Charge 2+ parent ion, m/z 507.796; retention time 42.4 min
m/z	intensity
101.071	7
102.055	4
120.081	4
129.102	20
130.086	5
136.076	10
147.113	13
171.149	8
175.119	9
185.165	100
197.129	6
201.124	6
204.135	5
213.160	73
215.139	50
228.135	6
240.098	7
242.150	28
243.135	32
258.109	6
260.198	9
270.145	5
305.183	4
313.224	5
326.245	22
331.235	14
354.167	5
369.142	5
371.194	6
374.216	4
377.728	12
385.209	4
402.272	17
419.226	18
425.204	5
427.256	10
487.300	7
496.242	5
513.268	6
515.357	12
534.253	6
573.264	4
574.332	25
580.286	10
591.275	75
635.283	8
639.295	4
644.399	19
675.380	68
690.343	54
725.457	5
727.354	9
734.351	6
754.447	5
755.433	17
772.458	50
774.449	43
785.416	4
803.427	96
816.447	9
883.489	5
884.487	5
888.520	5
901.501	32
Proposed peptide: IEQELAAIK
Confidence in the match: 99%
Modified residues: none
Molecular formula: C45H79N11O15
Calculated monoisotopic mass: 1013.5757 Da
Matched intensity: 31%
Cleavages seen: 8 of 8
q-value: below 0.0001
Annotation: 101.071 immonium Q; 102.055 immonium E; 129.102 y1-18; 130.086 y1-17; 147.113 y1; 215.139 a2; 243.135 b2; 260.198 y2; 313.224 y3-18; 331.235 y3; 354.167 b3-17; 371.194 b3; 377.728 y7-18(2+); 385.209 ELAA internal; 402.272 y4; 515.357 y5; 644.399 y6; 754.447 y7-18; 755.433 y7-17; 772.458 y7; 883.489 y8-18; 884.487 y8-18 iso1; 901.501 y8

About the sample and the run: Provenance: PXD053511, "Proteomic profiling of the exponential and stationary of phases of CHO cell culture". Source species: Cricetulus griseus. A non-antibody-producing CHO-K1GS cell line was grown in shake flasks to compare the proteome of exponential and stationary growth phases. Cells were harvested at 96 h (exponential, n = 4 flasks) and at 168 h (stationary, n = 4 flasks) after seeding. Protease used: trypsin. For these measurements the instrument was Orbitrap Eclipse and fragmentation was done by HCD.